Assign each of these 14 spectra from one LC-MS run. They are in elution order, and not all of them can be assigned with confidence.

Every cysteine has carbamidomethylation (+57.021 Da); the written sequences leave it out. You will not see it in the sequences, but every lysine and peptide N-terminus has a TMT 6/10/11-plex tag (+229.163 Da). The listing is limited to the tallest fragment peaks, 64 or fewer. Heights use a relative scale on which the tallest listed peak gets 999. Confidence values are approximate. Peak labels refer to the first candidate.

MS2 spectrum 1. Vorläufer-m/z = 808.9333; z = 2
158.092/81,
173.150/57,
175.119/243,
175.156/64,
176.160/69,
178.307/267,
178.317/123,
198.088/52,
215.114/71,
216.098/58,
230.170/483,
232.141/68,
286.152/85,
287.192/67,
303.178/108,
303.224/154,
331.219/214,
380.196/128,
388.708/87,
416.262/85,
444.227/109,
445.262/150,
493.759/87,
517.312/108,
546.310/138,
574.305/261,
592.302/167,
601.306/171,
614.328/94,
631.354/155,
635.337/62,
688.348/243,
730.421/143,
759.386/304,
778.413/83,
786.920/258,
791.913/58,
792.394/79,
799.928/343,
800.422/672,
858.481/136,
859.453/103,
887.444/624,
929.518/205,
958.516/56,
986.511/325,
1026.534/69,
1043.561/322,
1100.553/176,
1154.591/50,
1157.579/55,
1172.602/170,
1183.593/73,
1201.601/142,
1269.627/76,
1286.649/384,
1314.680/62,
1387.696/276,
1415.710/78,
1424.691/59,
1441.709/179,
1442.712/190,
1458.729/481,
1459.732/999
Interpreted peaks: 175.119: y1 | 232.141: y2 | 303.178: y3 | 416.262: y4 | 517.312: y5 | 631.354: y6 | 730.421: y7 | 858.481: y8 | 929.518: y9 | 1043.561: y10 | 1172.602: y11 | 1286.649: y12 | 331.219: b1 | 445.262: b2 | 574.305: b3 | 688.348: b4 | 759.386: b5 | 887.444: b6 | 986.511: b7 | 1100.553: b8 | 1201.601: b9 | 1314.680: b10 | 158.092: y1-17 | 215.114: y2-17 | 286.152: y3-17 | 614.328: y6-17 | 1026.534: y10-17 | 1154.591: y11-18 | 1269.627: y12-17 | 1183.593: b9-18 | 303.224: a1 | 546.310: a3 | 859.453: a6 | 958.516: a7 | 799.928: p-18^2 | 800.422: p-17^2 | 198.088: int(NT-18) | 216.098: int(NT) | 230.170: cleaved tag
Call: TNENAQVNTLAGR (very strong, 99%)
Modified residues: only the fixed ones
Theoretical neutral mass: 1615.8481 Da
Neutral mass: 1615.852 Da

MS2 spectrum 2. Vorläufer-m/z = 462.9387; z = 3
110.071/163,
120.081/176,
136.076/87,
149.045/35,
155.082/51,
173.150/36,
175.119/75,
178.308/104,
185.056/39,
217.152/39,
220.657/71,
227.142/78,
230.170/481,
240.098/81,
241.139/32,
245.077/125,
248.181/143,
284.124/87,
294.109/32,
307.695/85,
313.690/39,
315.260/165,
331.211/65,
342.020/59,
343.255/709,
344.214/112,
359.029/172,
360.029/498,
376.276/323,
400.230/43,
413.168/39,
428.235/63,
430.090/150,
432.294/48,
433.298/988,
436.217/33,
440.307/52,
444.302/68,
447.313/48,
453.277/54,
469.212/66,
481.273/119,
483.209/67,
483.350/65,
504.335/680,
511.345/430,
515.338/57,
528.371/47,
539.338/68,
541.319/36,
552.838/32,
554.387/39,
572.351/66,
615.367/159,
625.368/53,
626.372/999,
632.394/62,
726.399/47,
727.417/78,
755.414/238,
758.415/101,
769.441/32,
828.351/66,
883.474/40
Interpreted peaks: 376.276: y1 | 433.298: y2 | 217.152: y2^2 | 504.335: y3 | 632.394: y4 | 343.255: b1 | 440.307: b2 | 511.345: b3 | 626.372: b4 | 755.414: b5 | 883.474: b6 | 615.367: y4-17 | 315.260: a1 | 483.350: a3 | 727.417: a5 | 245.077: int(DE) | 284.124: int(PAD) | 413.168: int(PADE) | 230.170: cleaved tag
Call: LPADEQAGK (very strong, 99%)
Modified residues: only the fixed ones
Theoretical neutral mass: 1385.7920 Da
Neutral mass: 1385.794 Da

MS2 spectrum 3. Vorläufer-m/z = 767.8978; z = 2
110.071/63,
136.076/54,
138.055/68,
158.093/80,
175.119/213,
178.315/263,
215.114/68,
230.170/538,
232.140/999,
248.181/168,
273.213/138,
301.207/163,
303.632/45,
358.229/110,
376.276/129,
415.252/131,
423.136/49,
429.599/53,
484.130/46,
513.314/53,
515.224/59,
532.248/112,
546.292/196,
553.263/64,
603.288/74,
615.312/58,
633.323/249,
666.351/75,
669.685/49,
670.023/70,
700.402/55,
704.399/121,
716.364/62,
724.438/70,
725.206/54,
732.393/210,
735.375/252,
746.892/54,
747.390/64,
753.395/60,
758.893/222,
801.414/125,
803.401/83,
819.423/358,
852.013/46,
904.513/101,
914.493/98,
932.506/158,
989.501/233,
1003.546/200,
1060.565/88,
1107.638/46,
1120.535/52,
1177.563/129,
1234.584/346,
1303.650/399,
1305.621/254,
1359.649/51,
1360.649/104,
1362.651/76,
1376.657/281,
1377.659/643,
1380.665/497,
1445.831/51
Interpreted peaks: 175.119: y1 | 232.140: y2 | 532.248: y5 | 603.288: y6 | 716.364: y7 | 803.401: y8 | 989.501: y10 | 1120.535: y11 | 1177.563: y12 | 1234.584: y13 | 301.207: b1 | 358.229: b2 | 415.252: b3 | 546.292: b4 | 633.323: b5 | 732.393: b6 | 819.423: b7 | 932.506: b8 | 1003.546: b9 | 1060.565: b10 | 1303.650: b12 | 158.093: y1-17 | 215.114: y2-17 | 515.224: y5-17 | 615.312: b5-18 | 801.414: b7-18 | 914.493: b8-18 | 273.213: a1 | 704.399: a6 | 904.513: a8 | 758.893: p-18^2 | 230.170: cleaved tag
Call: AGGMSVSLAGQDGR (very strong, 99%)
Modified residues: only the fixed ones
Theoretical neutral mass: 1533.7772 Da
Neutral mass: 1533.781 Da

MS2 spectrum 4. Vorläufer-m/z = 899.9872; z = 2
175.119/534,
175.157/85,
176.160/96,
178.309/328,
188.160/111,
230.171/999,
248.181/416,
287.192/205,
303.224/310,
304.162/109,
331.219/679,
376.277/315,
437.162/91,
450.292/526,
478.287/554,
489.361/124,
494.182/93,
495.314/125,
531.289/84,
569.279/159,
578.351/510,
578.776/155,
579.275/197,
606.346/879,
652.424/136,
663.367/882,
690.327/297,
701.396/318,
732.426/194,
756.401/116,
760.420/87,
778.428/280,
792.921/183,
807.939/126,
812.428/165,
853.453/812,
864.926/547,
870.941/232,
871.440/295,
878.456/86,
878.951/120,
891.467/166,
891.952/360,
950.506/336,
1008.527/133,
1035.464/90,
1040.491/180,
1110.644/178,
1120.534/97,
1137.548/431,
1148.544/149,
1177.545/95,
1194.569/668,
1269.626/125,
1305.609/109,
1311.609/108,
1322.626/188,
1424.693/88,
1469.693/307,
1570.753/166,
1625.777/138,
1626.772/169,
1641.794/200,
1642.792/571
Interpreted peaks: 376.277: y1 | 489.361: y2 | 652.424: y3 | 287.192: b1 | 690.327: b6 | 891.467: p-17^2 | 230.171: cleaved tag
Call: GGSSGDGGETLYLK (moderate, 75%); else GSFNDRGSSKER via the M+1 peak (very weak, 5%)
Neutral mass: 1797.960 Da

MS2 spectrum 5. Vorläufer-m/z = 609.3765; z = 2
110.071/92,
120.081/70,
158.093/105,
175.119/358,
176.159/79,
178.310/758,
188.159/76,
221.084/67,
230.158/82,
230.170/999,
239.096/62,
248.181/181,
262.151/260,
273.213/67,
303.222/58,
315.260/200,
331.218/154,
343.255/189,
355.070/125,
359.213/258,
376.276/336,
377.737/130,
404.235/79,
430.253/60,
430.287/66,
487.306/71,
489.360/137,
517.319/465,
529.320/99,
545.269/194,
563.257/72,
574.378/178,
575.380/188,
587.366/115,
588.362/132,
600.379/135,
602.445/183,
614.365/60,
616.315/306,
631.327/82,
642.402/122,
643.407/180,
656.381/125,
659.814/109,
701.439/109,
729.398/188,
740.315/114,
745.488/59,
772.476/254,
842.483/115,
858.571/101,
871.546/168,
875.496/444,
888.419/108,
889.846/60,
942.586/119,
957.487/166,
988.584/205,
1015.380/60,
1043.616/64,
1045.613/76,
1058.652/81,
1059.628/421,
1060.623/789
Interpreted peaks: 175.119: y1 | 875.496: y9 | 343.255: b1 | 430.287: b2 | 487.306: b3 | 701.439: b5 | 772.476: b6 | 871.546: b7 | 942.586: b8 | 158.093: y1-17 | 315.260: a1 | 230.170: cleaved tag
Call: ISGLTAVATR (very strong, 98%)
Modified residues: only the fixed ones
Theoretical neutral mass: 1216.7342 Da
Neutral mass: 1216.738 Da

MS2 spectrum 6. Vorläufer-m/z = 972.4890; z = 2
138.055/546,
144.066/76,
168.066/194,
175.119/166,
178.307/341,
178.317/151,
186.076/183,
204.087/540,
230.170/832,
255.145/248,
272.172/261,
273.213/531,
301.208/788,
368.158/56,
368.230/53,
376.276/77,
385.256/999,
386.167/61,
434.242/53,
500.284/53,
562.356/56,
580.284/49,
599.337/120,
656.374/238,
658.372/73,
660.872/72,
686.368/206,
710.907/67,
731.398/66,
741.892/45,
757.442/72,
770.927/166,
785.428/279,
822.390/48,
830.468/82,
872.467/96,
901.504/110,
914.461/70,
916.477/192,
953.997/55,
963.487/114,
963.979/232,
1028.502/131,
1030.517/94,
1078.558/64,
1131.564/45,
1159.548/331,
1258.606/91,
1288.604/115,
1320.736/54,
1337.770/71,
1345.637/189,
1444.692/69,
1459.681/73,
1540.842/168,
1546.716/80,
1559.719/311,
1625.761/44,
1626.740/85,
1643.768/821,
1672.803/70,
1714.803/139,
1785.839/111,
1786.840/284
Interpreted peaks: 175.119: y1 | 272.172: y2 | 385.256: y3 | 500.284: y4 | 656.374: y6 | 914.461: y8 | 1028.502: y9 | 1258.606: y11 | 1459.681: y13 | 1546.716: y14 | 1643.768: y15 | 822.390: y15^2 | 301.208: b1 | 599.337: b4 | 686.368: b5 | 785.428: b6 | 916.477: b7 | 1030.517: b8 | 1159.548: b9 | 1288.604: b10 | 1345.637: b11 | 1444.692: b12 | 1559.719: b13 | 1672.803: b14 | 255.145: y2-17 | 368.230: y3-17 | 1625.761: y15-18 | 1626.740: y15-17 | 273.213: a1 | 658.372: a5 | 757.442: a6 | 1131.564: a9 | 963.487: p-18^2 | 963.979: p-17^2 | 386.167: int(PSNS) | 230.170: cleaved tag
Call: APSNSVMNEEGVDLPR (very strong, 99%)
Modified residues: only the fixed ones
Theoretical neutral mass: 1942.9621 Da
Neutral mass: 1942.963 Da

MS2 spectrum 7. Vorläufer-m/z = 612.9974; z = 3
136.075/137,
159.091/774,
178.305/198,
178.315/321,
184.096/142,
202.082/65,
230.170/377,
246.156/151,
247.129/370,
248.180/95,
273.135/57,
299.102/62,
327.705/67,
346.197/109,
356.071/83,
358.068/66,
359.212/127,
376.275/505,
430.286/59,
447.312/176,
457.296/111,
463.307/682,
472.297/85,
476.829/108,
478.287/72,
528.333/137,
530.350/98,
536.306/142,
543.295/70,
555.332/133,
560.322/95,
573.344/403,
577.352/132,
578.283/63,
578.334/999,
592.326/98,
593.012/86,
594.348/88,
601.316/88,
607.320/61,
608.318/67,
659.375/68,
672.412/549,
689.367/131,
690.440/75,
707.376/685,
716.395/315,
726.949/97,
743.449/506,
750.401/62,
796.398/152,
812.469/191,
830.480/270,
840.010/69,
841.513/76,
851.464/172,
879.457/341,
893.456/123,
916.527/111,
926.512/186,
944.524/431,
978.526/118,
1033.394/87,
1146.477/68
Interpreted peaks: 376.275: y1 | 463.307: y2 | 578.334: y3 | 707.376: y4 | 893.456: y5 | 359.212: b1 | 472.297: b2 | 573.344: b3 | 672.412: b4 | 743.449: b5 | 830.480: b6 | 944.524: b7 | 560.322: y3-18 | 689.367: y4-18 | 555.332: b3-18 | 812.469: b6-18 | 926.512: b7-18 | 916.527: a7 | 607.320: p-17^3 | 202.082: int(SN) | 159.091: imm(W) | 230.170: cleaved tag
Call: EITVASNWEDSK (very strong, 99%)
Modified residues: only the fixed ones
Theoretical neutral mass: 1835.9671 Da
Neutral mass: 1835.970 Da

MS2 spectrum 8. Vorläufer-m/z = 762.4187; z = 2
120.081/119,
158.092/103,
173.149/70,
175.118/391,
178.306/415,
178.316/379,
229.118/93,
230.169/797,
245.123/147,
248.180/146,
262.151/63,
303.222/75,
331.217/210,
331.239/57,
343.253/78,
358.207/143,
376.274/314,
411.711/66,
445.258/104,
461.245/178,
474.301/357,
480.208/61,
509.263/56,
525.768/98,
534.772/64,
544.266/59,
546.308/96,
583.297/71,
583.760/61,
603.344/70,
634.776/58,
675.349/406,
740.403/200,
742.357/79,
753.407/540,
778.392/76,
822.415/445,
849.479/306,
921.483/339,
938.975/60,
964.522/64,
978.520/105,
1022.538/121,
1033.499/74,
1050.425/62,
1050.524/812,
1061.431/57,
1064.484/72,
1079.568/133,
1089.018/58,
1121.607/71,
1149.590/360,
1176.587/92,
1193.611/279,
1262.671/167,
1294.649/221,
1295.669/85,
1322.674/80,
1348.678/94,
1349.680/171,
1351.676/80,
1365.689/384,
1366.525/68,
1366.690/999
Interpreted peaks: 175.118: y1 | 262.151: y2 | 474.301: y4 | 603.344: y5 | 849.479: y7 | 978.520: y8 | 1079.568: y9 | 1193.611: y10 | 331.217: b1 | 445.258: b2 | 546.308: b3 | 675.349: b4 | 822.415: b5 | 921.483: b6 | 1050.524: b7 | 1149.590: b8 | 1262.671: b9 | 158.092: y1-17 | 245.123: y2-17 | 358.207: y3-17 | 1176.587: y10-17 | 1033.499: b7-17 | 303.222: a1 | 753.407: p-18^2 | 229.118: int(VE) | 120.081: imm(F) | 230.169: cleaved tag
Call: TNTEFVEVLSR (very strong, 99%)
Modified residues: only the fixed ones
Theoretical neutral mass: 1522.8194 Da
Neutral mass: 1522.823 Da

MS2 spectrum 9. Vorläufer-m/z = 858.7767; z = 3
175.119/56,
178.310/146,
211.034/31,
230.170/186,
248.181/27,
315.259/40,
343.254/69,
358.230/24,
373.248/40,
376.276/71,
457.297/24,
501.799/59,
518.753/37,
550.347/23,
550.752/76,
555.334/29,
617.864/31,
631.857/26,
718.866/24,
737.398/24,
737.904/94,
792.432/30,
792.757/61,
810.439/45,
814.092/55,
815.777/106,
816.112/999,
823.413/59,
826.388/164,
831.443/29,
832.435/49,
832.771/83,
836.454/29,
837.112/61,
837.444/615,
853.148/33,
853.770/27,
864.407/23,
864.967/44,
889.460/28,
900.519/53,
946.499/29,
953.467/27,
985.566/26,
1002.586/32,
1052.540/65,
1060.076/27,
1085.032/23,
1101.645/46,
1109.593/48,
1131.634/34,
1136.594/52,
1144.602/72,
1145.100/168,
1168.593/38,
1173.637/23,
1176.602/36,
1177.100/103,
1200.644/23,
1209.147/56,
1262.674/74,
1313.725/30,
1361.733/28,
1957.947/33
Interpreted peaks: 175.119: y1 | 373.248: y4^2 | 1002.586: y6 | 501.799: y6^2 | 1131.634: y7 | 1262.674: y8 | 1361.733: y9 | 343.254: b1 | 953.467: b6 | 985.566: y6-17 | 555.334: b3-64 | 889.460: b6-64 | 315.259: a1 | 837.444: p-64^3 | 230.170: cleaved tag
Call: LM(+15.99)EYGNM(+15.99)LVMEQENVKR (strong, 90%)
Modified residues: oxidation on M2 and oxidation on M7
Theoretical neutral mass: 2573.3057 Da
Neutral mass: 2573.308 Da

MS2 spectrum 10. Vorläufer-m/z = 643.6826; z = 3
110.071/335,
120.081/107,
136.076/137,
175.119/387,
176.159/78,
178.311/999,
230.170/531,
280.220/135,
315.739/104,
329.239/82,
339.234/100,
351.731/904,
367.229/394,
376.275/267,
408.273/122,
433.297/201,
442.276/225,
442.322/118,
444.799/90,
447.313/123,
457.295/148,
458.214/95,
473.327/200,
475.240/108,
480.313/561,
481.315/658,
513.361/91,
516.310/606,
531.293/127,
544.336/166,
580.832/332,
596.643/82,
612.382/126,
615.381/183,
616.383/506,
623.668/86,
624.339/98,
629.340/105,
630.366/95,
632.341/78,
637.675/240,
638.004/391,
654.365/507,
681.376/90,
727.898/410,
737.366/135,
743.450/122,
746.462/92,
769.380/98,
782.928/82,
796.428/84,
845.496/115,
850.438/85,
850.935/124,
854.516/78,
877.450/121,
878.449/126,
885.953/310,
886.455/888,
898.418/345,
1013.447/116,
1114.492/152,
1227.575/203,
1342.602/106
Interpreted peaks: 175.119: y1 | 475.240: y3 | 769.380: y5 | 898.418: y6 | 1013.447: y7 | 1114.492: y8 | 1227.575: y9 | 1342.602: y10 | 351.731: b2^2 | 408.273: b3^2 | 516.310: b5^2 | 580.832: b6^2 | 654.365: b7^2 | 727.898: b8^2 | 796.428: b9^2 | 458.214: y3-17 | 637.675: p-18^3 | 638.004: p-17^3 | 110.071: imm(H) | 120.081: imm(F) | 136.076: imm(Y) | 230.170: cleaved tag
Call: KDITDEFFHYR (very strong, 99%)
Modified residues: only the fixed ones
Theoretical neutral mass: 1928.0198 Da
Neutral mass: 1928.026 Da
Probably mixed in: DSVVLSGGPDYAVPLGR, charge 3, m/z 644.35; its peaks: 442.276: y4 | 531.293: b3 | 612.382: y6 | 630.366: b4 | 743.450: b5

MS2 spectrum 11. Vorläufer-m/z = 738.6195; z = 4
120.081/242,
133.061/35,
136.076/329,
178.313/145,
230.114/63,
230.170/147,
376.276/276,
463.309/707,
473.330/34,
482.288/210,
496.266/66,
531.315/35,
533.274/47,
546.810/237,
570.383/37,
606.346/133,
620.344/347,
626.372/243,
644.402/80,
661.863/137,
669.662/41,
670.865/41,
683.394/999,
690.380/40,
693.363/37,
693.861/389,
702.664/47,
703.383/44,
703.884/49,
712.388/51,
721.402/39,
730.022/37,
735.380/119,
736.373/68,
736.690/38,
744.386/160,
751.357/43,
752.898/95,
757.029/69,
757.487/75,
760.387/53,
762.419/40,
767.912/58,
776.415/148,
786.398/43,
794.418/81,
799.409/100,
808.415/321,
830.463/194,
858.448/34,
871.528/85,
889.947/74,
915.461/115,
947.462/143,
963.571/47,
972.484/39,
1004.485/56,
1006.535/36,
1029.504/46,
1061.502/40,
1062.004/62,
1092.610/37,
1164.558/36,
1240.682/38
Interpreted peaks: 376.276: y1 | 463.309: y2 | 626.372: y3 | 683.394: y4 | 830.463: y5 | 963.571: b4 | 482.288: b4^2 | 1092.610: b5 | 546.810: b5^2 | 620.344: b6^2 | 693.861: b7^2 | 744.386: b8^2 | 808.415: b9^2 | 889.947: b10^2 | 947.462: b11^2 | 1004.485: b12^2 | 1061.502: b13^2 | 735.380: b8-18^2 | 799.409: b9-18^2 | 230.114: int(TQ) | 120.081: imm(F) | 136.076: imm(Y) | 230.170: cleaved tag | 1062.004: b13^2+i
Call: KFNDEFM(+15.99)TQYDNNFGYSK (very strong, 99%)
Modified residues: oxidation on M7
Theoretical neutral mass: 2950.4416 Da
Neutral mass: 2950.449 Da

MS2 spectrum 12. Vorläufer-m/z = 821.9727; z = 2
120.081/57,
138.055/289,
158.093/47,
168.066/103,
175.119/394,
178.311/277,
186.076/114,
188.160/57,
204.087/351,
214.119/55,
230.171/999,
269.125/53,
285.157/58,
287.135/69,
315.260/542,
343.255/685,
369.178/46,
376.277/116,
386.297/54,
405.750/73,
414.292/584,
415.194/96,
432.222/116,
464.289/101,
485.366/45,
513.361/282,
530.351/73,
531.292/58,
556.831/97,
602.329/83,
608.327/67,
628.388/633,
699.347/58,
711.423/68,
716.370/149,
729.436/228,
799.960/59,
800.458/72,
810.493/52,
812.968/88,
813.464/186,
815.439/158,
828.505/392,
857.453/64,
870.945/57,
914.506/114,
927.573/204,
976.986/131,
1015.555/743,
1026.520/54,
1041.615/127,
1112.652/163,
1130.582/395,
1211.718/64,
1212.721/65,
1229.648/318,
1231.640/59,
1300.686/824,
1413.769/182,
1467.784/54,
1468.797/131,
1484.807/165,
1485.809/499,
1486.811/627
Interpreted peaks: 175.119: y1 | 432.222: y4 | 531.292: y5 | 602.329: y6 | 716.370: y7 | 815.439: y8 | 914.506: y9 | 1015.555: y10 | 1130.582: y11 | 1229.648: y12 | 1300.686: y13 | 343.255: b1 | 414.292: b2 | 513.361: b3 | 628.388: b4 | 729.436: b5 | 828.505: b6 | 927.573: b7 | 1041.615: b8 | 1112.652: b9 | 1211.718: b10 | 158.093: y1-17 | 287.135: y2-17 | 415.194: y4-17 | 699.347: y7-17 | 711.423: b5-18 | 810.493: b6-18 | 315.260: a1 | 386.297: a2 | 485.366: a3 | 812.968: p-18^2 | 813.464: p-17^2 | 214.119: int(VN) | 285.157: int(VNA) | 230.171: cleaved tag | 1212.721: b10+i
Call: IAVDTVVNAVGAER (very strong, 99%)
Modified residues: only the fixed ones
Theoretical neutral mass: 1641.9253 Da
Neutral mass: 1641.931 Da

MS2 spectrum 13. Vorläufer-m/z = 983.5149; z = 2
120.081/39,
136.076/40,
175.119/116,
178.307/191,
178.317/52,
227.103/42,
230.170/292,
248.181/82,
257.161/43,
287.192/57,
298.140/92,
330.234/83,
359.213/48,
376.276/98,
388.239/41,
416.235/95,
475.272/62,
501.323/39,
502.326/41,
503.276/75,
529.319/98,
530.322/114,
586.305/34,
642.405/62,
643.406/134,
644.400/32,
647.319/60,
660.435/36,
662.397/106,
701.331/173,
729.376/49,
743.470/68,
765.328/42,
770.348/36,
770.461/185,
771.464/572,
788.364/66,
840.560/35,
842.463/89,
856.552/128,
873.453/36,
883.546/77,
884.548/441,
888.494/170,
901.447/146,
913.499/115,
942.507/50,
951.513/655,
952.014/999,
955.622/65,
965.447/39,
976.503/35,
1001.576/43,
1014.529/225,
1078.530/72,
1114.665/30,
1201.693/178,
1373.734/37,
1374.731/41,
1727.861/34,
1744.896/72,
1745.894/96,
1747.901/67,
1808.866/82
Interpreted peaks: 175.119: y1 | 662.397: y6 | 888.494: y8 | 1001.576: y9 | 1114.665: y10 | 1201.693: y11 | 287.192: b1 | 416.235: b2 | 765.328: b5 | 965.447: b7 | 1078.530: b8 | 257.161: y2-17 | 586.305: b4-64 | 701.331: b5-64 | 788.364: b6-64 | 901.447: b7-64 | 1014.529: b8-64 | 388.239: a2 | 475.272: a3 | 951.513: p-64^2 | 120.081: imm(F) | 230.170: cleaved tag | 952.014: p-64^2+i
Call: GESM(+15.99)DSLLPEAFAVVR (very strong, 99%)
Modified residues: oxidation on M4
Theoretical neutral mass: 1965.0080 Da
Neutral mass: 1965.015 Da

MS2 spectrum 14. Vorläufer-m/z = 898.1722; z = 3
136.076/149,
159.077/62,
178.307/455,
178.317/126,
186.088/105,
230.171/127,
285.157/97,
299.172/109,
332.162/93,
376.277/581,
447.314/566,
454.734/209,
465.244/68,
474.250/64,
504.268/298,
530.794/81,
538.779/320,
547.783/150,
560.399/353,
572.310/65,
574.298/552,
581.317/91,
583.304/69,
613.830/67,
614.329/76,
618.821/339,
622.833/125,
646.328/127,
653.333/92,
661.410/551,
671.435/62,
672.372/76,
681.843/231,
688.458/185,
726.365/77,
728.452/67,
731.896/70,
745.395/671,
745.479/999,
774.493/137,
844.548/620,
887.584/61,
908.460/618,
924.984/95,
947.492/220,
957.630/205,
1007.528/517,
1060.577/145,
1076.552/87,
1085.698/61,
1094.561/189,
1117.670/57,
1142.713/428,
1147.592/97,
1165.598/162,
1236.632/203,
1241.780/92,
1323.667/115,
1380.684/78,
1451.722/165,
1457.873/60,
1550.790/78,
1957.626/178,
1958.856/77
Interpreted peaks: 376.277: y1 | 447.314: y2 | 560.399: y3 | 688.458: y4 | 745.479: y5 | 844.548: y6 | 957.630: y7 | 1085.698: y8 | 1142.713: y9 | 1241.780: y10 | 646.328: b4 | 745.395: b5 | 908.460: b6 | 1007.528: b7 | 1094.561: b8 | 1165.598: b9 | 1236.632: b10 | 1323.667: b11 | 1380.684: b12 | 1451.722: b13 | 1550.790: b14 | 671.435: y4-17 | 728.452: y5-17 | 1076.552: b8-18 | 1147.592: b9-18 | 159.077: int(SA) | 186.088: int(GQ) | 285.157: int(VGQ) | 299.172: int(GQL) | 136.076: imm(Y) | 230.171: cleaved tag
Call: EGETVYVSAASGAVGQLVGQLAK (very strong, 98%)
Modified residues: only the fixed ones
Theoretical neutral mass: 2691.4849 Da
Neutral mass: 2691.495 Da
Probably mixed in: IDTDSSVLTTVTLTEILPSTK, charge 3, m/z 898.18; its peaks: 661.410: y4 | 774.493: y5 | 887.584: y6 | 947.492: b7 | 1060.577: b8 | 1117.670: y8

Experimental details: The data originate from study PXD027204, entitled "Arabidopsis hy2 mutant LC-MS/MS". The analysed material came from Arabidopsis thaliana. Sample conditions: strain: Col-4; material: seedlings; genotype: wild type; medium: half-strength Murashige and Skoog, 1% sucrose, agar; fraction: 5. Peptides were produced with trypsin as the protease. Fragment spectra were generated by HCD and measured on Orbitrap Fusion Lumos.